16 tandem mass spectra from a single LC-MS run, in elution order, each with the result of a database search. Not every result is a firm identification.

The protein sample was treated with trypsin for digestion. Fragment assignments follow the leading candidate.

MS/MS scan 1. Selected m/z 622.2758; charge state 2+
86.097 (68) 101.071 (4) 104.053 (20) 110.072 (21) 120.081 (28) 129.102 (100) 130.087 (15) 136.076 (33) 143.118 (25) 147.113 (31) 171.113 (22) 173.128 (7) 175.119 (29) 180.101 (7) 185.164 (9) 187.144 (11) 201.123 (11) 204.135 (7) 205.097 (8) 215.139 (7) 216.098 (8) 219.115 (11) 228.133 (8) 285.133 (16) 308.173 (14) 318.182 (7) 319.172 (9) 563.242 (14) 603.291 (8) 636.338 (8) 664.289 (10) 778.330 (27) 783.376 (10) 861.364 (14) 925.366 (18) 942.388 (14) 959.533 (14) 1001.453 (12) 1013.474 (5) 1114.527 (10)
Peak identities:
immonium L/I: 86.097
y1: 175.119
immonium F: 120.081
y7: 778.330
immonium M: 104.053
y8: 925.366
y8-CH4SO: 861.364
y5: 563.242
y6: 664.289
y3: 319.172
b2: 205.097
b3: 318.182
Peptide: FGIM[+15.9949]NTDESGR isolated at M+1
Reliability: confident, 99%
Other contenders: n/a
Molecular formula: C50H79N15O20S
Calculated mass: 1241.5347 Da
Explained intensity: 36%
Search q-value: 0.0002
Residues whose order the peaks leave open: F1-G2, D7-E8, S9-G10

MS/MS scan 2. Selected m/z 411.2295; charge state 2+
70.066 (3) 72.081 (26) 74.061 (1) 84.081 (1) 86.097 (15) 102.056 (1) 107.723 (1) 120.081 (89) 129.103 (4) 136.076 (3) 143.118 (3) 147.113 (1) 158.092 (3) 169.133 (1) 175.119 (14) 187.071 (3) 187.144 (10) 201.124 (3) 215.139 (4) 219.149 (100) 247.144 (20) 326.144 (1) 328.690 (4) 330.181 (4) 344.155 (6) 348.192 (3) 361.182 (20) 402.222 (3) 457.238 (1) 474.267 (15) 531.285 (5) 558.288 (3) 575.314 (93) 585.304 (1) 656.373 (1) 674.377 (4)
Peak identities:
a2: 219.149
y5: 575.314
immonium F: 120.081
immonium V: 72.081
b2: 247.144
y3: 361.182
immonium L/I: 86.097
y4: 474.267
y1: 175.119
int TI-CO: 187.144
y3-NH3: 344.155
int TI: 215.139
y6: 674.377
y6-H2O++: 328.690
b3-H2O: 330.181
b3: 348.192
int VT: 201.124
prec-H2O++: 402.222
y5-NH3: 558.288
int GE: 187.071
y1-NH3: 158.092
immonium T: 74.061
y4-NH3: 457.238
y6-H2O: 656.373
immonium E: 102.056
Peptide: FVTIGER
Reliability: confident, 99%
Other contenders: n/a
Molecular formula: C37H60N10O11
Calculated mass: 820.4443 Da
Explained intensity: 95%
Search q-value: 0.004
Residues whose order the peaks leave open: G5-E6

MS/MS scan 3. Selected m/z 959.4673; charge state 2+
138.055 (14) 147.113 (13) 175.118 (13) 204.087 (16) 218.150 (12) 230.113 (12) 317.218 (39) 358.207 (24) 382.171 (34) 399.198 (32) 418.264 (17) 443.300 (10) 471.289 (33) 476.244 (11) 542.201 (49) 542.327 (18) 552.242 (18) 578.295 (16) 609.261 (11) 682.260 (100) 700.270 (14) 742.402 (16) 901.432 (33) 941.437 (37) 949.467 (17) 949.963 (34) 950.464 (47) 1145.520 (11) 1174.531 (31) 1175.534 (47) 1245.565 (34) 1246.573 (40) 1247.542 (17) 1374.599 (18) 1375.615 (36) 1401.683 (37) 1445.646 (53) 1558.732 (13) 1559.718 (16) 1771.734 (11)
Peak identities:
y14: 1445.646
prec-NH3++ M+1: 950.464
y11 M+1: 1175.534
y12 M+1: 1246.573
prec-NH3++: 949.963
y12: 1245.565
b5: 471.289
y8: 901.432
y11: 1174.531
b4: 358.207
b6: 542.327
y13: 1374.599
prec-H2O++: 949.467
b8: 742.402
y15: 1558.732
y1: 147.113
y2: 218.150
int SAA: 230.113
Peptide: KSAAIAEAGTDTYGNTFAK isolated at M+2
Reliability: probable, 90%
Other contenders: n/a
Molecular formula: C83H130N22O30
Calculated mass: 1914.9323 Da
Explained intensity: 47%
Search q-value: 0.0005
Residues whose order the peaks leave open: K1-A4, G9-D11, T12-F17

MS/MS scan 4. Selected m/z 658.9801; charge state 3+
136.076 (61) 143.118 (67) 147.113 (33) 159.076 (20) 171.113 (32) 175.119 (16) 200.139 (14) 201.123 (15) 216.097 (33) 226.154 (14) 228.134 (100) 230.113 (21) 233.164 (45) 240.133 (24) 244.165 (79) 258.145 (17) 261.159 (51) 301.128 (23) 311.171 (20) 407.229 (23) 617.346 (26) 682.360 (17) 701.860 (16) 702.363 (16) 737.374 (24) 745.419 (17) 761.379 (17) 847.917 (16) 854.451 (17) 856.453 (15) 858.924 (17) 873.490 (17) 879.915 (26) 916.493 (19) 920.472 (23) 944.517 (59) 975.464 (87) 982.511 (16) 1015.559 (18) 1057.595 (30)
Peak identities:
y2: 244.165
immonium Y: 136.076
y1: 147.113
b2: 216.097
y15++: 879.915
y3: 407.229
y8: 920.472
y15-CH4SO++: 847.917
y2-H2O: 226.154
Peptide: TNSM[+15.9949]EEAFKDADIVYPK isolated at M+1
Reliability: probable, 85%
Other contenders: n/a
Molecular formula: C86H132N20O31S
Calculated mass: 1972.9088 Da
Explained intensity: 26%
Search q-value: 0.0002
Residues whose order the peaks leave open: T1-N2, S3-K9, D10-V14

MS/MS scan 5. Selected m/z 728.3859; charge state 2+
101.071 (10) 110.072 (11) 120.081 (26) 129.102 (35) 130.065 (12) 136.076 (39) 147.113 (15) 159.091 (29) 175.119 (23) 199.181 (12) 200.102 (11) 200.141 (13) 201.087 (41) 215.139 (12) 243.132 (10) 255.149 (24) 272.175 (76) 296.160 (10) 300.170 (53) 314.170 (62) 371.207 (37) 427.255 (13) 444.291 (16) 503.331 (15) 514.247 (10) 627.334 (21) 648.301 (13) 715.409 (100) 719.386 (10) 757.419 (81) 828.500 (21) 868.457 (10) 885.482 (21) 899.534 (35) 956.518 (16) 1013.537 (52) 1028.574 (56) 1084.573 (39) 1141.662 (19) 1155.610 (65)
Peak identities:
y7: 757.419
a2: 272.175
y12: 1155.610
int DVV: 314.170
b2: 300.170
y10: 1013.537
y11: 1084.573
b3: 371.207
immonium W: 159.091
y1: 175.119
y8: 885.482
y9: 956.518
y4: 444.291
int AQ: 200.102
y8-NH3: 868.457
immonium Q: 101.071
Peptide: WLAAGAQPTDVVAR isolated at M+1
Reliability: probable, 90%
Other contenders: n/a
Molecular formula: C65H103N19O19
Calculated mass: 1453.7678 Da
Explained intensity: 51%
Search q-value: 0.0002
Residues whose order the peaks leave open: W1-L2, P8-D10, V11-A13

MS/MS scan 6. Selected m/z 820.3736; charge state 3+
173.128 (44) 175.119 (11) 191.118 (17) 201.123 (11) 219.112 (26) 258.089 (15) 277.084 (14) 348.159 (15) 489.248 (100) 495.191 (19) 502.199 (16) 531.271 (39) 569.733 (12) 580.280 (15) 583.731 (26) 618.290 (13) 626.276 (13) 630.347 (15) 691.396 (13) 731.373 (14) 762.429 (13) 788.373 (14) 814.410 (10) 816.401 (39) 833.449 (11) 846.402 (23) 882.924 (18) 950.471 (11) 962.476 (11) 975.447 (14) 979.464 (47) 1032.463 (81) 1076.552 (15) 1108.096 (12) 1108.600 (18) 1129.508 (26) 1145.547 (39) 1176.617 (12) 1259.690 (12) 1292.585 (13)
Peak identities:
y8: 979.464
a2: 173.128
y4: 531.271
y7: 816.401
y19++: 1129.508
y1: 175.119
b2: 201.123
Peptide: SIPC[+57.0215]YGTTHADYIYGEVPC[+57.0215]VR isolated at M+1
Reliability: probable, 90%
Other contenders: n/a
Molecular formula: C108H160N28O34S2
Calculated mass: 2457.1093 Da
Explained intensity: 24%
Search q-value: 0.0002
Residues whose order the peaks leave open: S1-I2, P3-I13, G15-V17, P18-V20

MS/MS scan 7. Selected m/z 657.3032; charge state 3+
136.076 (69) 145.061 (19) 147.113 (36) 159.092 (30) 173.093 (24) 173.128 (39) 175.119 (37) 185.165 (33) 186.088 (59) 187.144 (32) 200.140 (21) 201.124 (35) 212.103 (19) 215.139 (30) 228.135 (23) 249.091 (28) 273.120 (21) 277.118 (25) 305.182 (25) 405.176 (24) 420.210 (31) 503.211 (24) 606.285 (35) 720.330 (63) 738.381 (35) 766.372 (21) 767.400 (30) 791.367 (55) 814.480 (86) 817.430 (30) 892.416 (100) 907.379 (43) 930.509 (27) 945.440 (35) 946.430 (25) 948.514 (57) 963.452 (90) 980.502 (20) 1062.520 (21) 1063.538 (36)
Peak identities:
y8: 892.416
y9: 963.452
y6: 720.330
int GQ: 186.088
y7: 791.367
b8: 907.379
y1: 147.113
y5: 606.285
y2-NH3: 201.124
y9-H2O: 945.440
y4: 420.210
immonium W: 159.092
y3: 305.182
int EF: 277.118
y9-NH3: 946.430
int AT: 173.093
int FEQ: 405.176
b5: 503.211
int QV: 228.135
y2-H2O: 200.140
y10: 1062.520
b3: 273.120
b2: 145.061
Peptide: SGQTEFEQVATANWDSAK isolated at M+1
Reliability: confident, 99%
Other contenders: n/a
Molecular formula: C84H125N23O32
Calculated mass: 1967.8861 Da
Explained intensity: 58%
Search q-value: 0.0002
Residues whose order the peaks leave open: S1-G2, T4-E5, F6-Q8, S16-A17

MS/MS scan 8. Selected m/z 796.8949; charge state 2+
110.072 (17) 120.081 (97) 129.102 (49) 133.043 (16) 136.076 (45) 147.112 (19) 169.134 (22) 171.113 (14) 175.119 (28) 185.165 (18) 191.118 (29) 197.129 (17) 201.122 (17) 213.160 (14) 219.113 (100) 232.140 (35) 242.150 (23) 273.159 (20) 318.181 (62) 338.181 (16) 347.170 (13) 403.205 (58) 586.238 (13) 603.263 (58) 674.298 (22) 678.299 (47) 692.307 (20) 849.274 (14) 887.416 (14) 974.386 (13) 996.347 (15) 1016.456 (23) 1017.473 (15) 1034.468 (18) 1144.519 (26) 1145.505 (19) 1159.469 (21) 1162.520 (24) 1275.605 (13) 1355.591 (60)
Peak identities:
b2: 219.113
immonium F: 120.081
b3: 318.181
y4: 403.205
y2: 232.140
a2: 191.118
y1: 175.119
y10-H2O: 1144.519
y10: 1162.520
int LQ: 242.150
y9-H2O: 1016.456
y6: 692.307
y10-NH3: 1145.505
int VL-CO: 185.165
y9: 1034.468
int AV: 171.113
int VL: 213.160
y11: 1275.605
Peptide: FAVLQENVAW[+31.9898]GNGR
Reliability: probable, 85%
Other contenders: n/a
Molecular formula: C70H105N21O22
Calculated mass: 1591.7743 Da
Explained intensity: 53%
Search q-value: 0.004
Taxon: Homo sapiens
Residues whose order the peaks leave open: F1-A2, E6-V8, A9-W10, G11-N12

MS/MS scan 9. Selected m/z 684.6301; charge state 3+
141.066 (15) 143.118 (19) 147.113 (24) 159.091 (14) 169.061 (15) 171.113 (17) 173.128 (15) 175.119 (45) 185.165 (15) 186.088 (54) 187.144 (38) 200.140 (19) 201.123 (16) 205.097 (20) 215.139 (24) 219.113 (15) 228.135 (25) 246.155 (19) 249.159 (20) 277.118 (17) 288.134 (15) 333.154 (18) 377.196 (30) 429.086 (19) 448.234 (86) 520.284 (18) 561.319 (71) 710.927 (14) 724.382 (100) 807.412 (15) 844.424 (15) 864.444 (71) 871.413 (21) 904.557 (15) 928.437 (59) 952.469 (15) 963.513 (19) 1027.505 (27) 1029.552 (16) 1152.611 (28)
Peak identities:
y6: 724.382
y4: 448.234
y5: 561.319
y8-CH4SO: 864.444
y8: 928.437
b2: 186.088
y1: 175.119
y3: 377.196
y9: 1027.505
y7: 871.413
y2: 246.155
y9-CH4SO: 963.513
b3: 333.154
int FE: 277.118
y7-CH4SO: 807.412
b2-NH3: 169.061
Peptide: ANFEGEC[+57.0215]SEVGM[+15.9949]YLAMAR isolated at M+1
Reliability: possible, 55%
Other contenders: ANFQGEC[+57.0215]SEVGM[+15.9949]YLAMAR isolated at M+2, unlikely, 20%; ANFQ[+0.9840]GEC[+57.0215]SEVGM[+15.9949]YLAMAR isolated at M+1, unlikely, 15%

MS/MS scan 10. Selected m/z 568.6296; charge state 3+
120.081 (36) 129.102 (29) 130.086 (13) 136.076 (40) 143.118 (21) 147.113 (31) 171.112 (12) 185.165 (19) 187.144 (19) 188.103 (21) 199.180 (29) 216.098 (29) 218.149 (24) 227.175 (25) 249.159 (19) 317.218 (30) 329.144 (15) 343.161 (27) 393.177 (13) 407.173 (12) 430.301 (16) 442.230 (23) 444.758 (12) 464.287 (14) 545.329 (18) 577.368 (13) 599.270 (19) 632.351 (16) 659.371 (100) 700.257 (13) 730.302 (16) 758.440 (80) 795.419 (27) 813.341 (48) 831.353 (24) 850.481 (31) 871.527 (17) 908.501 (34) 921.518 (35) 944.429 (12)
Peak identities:
y6: 659.371
y7: 758.440
b8-H2O: 813.341
y1: 147.113
y3: 317.218
y1-H2O: 129.102
int NDI: 343.161
b8: 831.353
y2: 218.149
int LVND: 442.230
int VA-CO: 143.118
b6: 599.270
y5: 545.329
y8: 871.527
b7: 730.302
y4: 430.301
int VND: 329.144
y1-NH3: 130.086
int VA: 171.112
b9: 944.429
Peptide: LPDSEGMTLVNDIVAK isolated at M+2
Reliability: confident, 99%
Other contenders: n/a
Molecular formula: C73H124N18O26S
Calculated mass: 1700.8655 Da
Explained intensity: 56%
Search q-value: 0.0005
Residues whose order the peaks leave open: L1-G6

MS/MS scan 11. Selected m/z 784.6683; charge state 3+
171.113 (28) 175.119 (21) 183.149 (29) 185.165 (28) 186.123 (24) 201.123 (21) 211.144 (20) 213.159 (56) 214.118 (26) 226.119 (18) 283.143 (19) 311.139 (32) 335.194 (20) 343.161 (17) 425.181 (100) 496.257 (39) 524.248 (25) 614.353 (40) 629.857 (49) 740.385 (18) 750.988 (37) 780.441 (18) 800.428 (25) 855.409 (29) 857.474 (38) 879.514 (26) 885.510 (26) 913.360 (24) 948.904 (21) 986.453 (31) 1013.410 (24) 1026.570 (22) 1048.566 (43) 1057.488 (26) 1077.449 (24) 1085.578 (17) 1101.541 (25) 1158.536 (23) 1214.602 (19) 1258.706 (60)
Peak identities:
y19+++: 750.988
y8: 986.453
y7: 855.409
a2: 171.113
y9: 1057.488
y18++: 1077.449
y10: 1158.536
y16++: 948.904
y3: 335.194
y6: 740.385
Peptide: TPQEAQEEMQTAMDEYLSTK with a sodium ion in place of a proton (+21.982 Da) (unlocalised)
Reliability: possible, 40%
Other contenders: n/a

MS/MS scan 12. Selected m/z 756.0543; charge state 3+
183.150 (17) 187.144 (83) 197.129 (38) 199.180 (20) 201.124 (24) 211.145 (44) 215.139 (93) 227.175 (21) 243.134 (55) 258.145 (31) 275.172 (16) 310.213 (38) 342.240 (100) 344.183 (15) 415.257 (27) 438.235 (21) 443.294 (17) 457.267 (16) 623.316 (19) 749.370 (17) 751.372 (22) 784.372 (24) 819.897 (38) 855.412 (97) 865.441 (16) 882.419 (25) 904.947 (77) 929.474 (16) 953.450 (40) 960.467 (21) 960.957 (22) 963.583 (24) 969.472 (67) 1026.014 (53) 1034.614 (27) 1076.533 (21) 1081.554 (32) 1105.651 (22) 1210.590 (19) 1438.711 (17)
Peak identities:
y15++: 855.412
b2: 215.139
a2: 187.144
y16++: 904.947
y17++: 969.472
int IE: 243.134
y18++: 1026.014
y8: 953.450
b2-H2O: 197.129
b3-H2O: 310.213
y14++: 819.897
y9: 1081.554
y2-NH3: 258.145
y7: 882.419
y13++: 784.372
y17-NH3++: 960.957
y6: 751.372
y19++: 1076.533
y3: 438.235
y17-H2O++: 960.467
y10: 1210.590
y5: 623.316
y12: 1438.711
b14-NH3++: 749.370
y2: 275.172
b4: 457.267
int TIE: 344.183
Peptide: LTIEVAAEDLEKAMQNAYQK isolated at M+1
Reliability: confident, 99%
Other contenders: n/a
Molecular formula: C98H161N25O34S
Calculated mass: 2264.1358 Da
Explained intensity: 73%
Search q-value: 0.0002
Residues whose order the peaks leave open: D9-L10, N16-A17, Q19-K20

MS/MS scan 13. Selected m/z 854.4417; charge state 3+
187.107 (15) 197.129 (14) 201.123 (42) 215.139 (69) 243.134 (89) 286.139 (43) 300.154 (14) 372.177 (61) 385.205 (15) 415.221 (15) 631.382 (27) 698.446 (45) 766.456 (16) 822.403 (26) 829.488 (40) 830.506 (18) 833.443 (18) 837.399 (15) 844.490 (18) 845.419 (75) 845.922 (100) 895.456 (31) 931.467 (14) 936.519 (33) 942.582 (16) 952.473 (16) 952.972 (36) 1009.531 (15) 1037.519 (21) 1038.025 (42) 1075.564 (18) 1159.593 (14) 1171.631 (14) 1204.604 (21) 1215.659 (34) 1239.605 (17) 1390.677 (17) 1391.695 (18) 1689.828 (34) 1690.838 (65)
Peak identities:
y15++ M+1: 845.922
b2: 243.134
y15++: 845.419
a2: 215.139
y15 M+1: 1690.838
b3: 372.177
int GID: 286.139
y19++ M+1: 1038.025
y2-NH3: 201.123
y17++ M+1: 952.972
y15: 1689.828
y6: 631.382
y19++: 1037.519
y11: 1204.604
y10: 1075.564
y8: 833.443
y12: 1390.677
y17++: 952.473
int GIDV: 385.205
int ELG: 300.154
int VP: 197.129
Peptide: LEELGIDVPTTWEELSDAVDKAK isolated at M+3
Reliability: probable, 90%
Other contenders: n/a
Molecular formula: C113H180N26O41
Calculated mass: 2557.2799 Da
Explained intensity: 67%
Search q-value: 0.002
Residues whose order the peaks leave open: L1-E2, G5-I6, D7-V8, P9-T11, E14-L15, S16-D17, A18-K23

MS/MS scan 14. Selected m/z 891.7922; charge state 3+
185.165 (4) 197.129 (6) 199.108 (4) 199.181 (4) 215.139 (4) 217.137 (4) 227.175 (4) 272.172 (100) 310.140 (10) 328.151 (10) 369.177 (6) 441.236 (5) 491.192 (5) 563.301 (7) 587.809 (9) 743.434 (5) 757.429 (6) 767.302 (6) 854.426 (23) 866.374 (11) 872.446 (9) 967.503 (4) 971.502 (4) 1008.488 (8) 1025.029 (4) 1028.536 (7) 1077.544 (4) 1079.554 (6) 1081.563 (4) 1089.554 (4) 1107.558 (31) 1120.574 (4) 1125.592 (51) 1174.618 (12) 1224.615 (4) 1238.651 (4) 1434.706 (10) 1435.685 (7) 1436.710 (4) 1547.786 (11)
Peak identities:
y2: 272.172
y11: 1125.592
b9: 1107.558
y8-H2O: 854.426
b13: 1547.786
int PTE: 328.151
b12: 1434.706
int PTE-H2O: 310.140
y8: 872.446
b8: 1008.488
y10: 1028.536
y11++: 563.301
y7: 757.429
int PGVD: 369.177
int VP: 197.129
int PTEL: 441.236
int IL-CO: 199.181
int PT: 199.108
y9: 971.502
b9-H2O: 1089.554
int IL: 227.175
Peptide: KIPMFDFEVPTELPGVDSGILDPR isolated at M+1
Reliability: probable, 90%
Other contenders: n/a
Molecular formula: C122H190N28O37S
Calculated mass: 2671.3567 Da
Explained intensity: 75%
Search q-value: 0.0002
Residues whose order the peaks leave open: K1-E8, P10-E12, S18-D22, P23-R24

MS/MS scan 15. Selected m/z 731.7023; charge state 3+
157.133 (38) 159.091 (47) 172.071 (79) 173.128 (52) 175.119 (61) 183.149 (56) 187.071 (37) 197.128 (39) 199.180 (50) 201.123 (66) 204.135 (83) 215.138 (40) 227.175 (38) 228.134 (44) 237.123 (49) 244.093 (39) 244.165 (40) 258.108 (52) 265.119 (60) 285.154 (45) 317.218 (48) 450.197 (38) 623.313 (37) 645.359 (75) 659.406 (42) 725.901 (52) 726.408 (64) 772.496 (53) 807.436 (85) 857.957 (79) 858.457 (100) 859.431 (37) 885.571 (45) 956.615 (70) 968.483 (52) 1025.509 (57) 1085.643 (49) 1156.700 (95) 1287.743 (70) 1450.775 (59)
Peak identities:
y15++ M+1: 858.457
y11: 1156.700
y14++: 807.436
y2: 204.135
y15++: 857.957
y12: 1287.743
y9: 956.615
y13++ M+1: 726.408
int YT: 265.119
y13: 1450.775
y18++: 1025.509
y7: 772.496
b3: 258.108
y13++: 725.901
int LL-CO: 199.180
y10: 1085.643
int YT-CO: 237.123
y3: 317.218
y8: 885.571
y6: 659.406
int ADG: 244.093
int LL: 227.175
int AD: 187.071
Peptide: AADGYTYYMAEALLDKVLGK isolated at M+1
Reliability: confident, 99%
Other contenders: n/a
Molecular formula: C100H154N22O31S
Calculated mass: 2191.0871 Da
Explained intensity: 62%
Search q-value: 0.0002
Residues whose order the peaks leave open: G4-Y5, D15-V17, G19-K20

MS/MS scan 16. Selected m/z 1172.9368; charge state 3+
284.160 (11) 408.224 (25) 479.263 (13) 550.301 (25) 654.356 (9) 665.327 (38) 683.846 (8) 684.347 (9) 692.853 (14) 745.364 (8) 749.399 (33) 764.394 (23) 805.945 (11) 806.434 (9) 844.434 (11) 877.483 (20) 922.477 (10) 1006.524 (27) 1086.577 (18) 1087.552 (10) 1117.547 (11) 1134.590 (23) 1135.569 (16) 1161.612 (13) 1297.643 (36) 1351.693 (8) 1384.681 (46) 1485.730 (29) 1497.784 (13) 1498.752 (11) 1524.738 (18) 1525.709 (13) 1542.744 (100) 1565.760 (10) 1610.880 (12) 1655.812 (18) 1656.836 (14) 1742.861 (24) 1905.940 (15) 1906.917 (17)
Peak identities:
y15: 1542.744
b14: 1384.681
y7: 665.327
y12: 1297.643
b15++: 749.399
y14: 1485.730
y10: 1006.524
y6: 550.301
y4: 408.224
y17: 1742.861
y8: 764.394
y11: 1134.590
y9: 877.483
b11: 1086.577
y15-H2O: 1524.738
y16: 1655.812
y18: 1905.940
b14++: 692.853
y15-NH3: 1525.709
y5: 479.263
b15: 1497.784
b16: 1610.880
b9: 844.434
y11-NH3: 1117.547
b16++: 805.945
b3-H2O: 284.160
y29-H2O++: 1498.752
b18-NH3++: 922.477
b14-NH3++: 684.347
b8: 745.364
b14-H2O++: 683.846
Peptide: ISTVTGDAVKNPSNILYSIGTSYQELVDAAGGFK isolated at M+1
Reliability: confident, 99%
Other contenders: n/a
Molecular formula: C156H247N39O53
Calculated mass: 3514.7831 Da
Explained intensity: 87%
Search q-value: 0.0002
Residues whose order the peaks leave open: I1-A8, K10-N11, P12-N14, T21-S22, G31-K34